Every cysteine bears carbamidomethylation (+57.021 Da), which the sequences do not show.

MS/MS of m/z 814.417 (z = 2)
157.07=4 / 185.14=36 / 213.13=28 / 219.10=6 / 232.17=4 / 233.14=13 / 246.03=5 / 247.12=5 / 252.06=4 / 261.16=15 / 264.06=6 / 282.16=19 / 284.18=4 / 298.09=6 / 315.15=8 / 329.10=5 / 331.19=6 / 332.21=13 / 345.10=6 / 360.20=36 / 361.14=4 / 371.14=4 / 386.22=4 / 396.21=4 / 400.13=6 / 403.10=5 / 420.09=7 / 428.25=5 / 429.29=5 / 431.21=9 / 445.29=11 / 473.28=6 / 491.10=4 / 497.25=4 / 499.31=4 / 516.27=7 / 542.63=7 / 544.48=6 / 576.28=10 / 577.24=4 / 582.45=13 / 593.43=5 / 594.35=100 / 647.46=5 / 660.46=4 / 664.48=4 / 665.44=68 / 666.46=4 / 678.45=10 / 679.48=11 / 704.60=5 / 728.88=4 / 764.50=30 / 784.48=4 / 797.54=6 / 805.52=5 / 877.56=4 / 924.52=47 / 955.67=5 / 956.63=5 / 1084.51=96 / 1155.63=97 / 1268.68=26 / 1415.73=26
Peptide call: LVFLACCVAPTNPR[+10.0083]
Certainty: 0.99
Modifications: a heavy SILAC label on R14
Chemical formula: C65[13C]6H116N16[15N]4O19S2
Calculated monoisotopic mass: 1626.8250 Da
Share of listed intensity explained: 73%
Backbone bonds with an ion: 12 of 13
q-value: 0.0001
Source protein: DNA replication licensing factor MCM6 (MCM6, Q14566)
Neutral mass: 1626.819 Da
Residues whose order the peaks leave open: L1-V2
Fragment annotation:
- 185.14: y(1)
- 282.16: y(2)
- 396.21: y(3)
- 497.25: y(4)
- 594.35: y(5)
- 665.44: y(6)
- 764.50: y(7)
- 924.52: y(8)
- 1084.51: y(9)
- 1155.63: y(10)
- 1268.68: y(11)
- 1415.73: y(12)
- 213.13: b(2)
- 360.20: b(3)
- 473.28: b(4)
- 544.48: b(5)
- 576.28: y(5)-H2O
- 647.46: y(6)-H2O
- 332.21: a(3)
- 445.29: a(4)
- 805.52: precursor-H2O(2+)
- 361.14: b(3) 13C
- 666.46: y(6) 13C

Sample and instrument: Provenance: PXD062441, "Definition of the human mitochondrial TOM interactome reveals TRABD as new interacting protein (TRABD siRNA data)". Source organism: Homo sapiens. Sample details: strain: HEK293 Flp-In T-REx; material: whole cell lysate; medium: SILAC DMEM high glucose with 10% dialyzed FBS; time: 72 h after siRNA transfection; silac mix: TRABD siRNA versus non-targeting siRNA. Digestion protease: trypsin. MS2 spectra: HCD, acquired on Orbitrap Ascend. The fragment scans are low resolution (about ±0.5 m/z).